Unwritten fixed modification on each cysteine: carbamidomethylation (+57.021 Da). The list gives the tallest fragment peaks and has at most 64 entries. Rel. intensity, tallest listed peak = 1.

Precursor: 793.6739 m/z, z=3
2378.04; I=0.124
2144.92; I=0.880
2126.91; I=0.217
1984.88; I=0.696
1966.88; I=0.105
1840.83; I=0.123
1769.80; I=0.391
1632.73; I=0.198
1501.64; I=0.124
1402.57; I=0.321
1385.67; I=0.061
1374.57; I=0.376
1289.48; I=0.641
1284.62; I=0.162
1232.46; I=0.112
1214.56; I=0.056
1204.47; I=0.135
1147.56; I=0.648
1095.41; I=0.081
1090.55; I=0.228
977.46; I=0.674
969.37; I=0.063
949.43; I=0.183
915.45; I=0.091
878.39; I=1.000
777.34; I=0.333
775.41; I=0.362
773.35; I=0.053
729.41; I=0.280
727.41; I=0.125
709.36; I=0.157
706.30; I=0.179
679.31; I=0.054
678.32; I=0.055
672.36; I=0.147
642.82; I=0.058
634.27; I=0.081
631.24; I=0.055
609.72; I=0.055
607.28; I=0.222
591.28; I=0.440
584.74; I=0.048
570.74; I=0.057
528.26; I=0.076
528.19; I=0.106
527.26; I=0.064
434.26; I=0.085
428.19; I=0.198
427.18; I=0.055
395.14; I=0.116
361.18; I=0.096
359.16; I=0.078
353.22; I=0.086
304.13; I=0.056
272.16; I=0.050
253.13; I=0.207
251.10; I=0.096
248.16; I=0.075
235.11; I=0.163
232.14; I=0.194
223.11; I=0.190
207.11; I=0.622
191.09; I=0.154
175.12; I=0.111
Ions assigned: {"y8": 878.39, "y20": 2144.92, "y19": 1984.88, "y9": 977.46, "y11": 1147.56, "b12": 1289.48, "a2": 207.11, "y5": 591.28, "y16": 1769.80, "a13": 1374.57, "y7": 777.34, "b13": 1402.57, "y10": 1090.55, "y20-H2O": 2126.91, "y15": 1632.73, "y2": 232.14, "y18^2": 949.43, "y6": 706.30, "b2": 235.11, "y12": 1284.62, "a11": 1204.47, "b14": 1501.64, "y17": 1840.83, "b3": 395.14, "b11": 1232.46, "y1": 175.12, "y19-H2O": 1966.88, "y3": 361.18, "b10": 1095.41, "y13": 1385.67, "y12^2": 642.82, "y14^2": 773.35, "int. VTA": 272.16}
Sequence: AYCSGAHSCTHGLVTADTEEGR
Confidence: 99%
PTMs: only the fixed ones | Theoretical neutral mass: 2378.0016 Da | Bond coverage: 19 of 21 | Measured neutral mass: 2378.000 Da

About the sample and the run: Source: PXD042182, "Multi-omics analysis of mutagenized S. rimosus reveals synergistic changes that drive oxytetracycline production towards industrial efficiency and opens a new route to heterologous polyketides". Material from Streptomyces rimosus subsp. rimosus was analysed. Recorded for this sample: material: cells. Proteins were cut into peptides with trypsin. Acquired on Q Exactive HF. Fragment peaks have been charge-reduced to 1+ wherever their charge could be determined.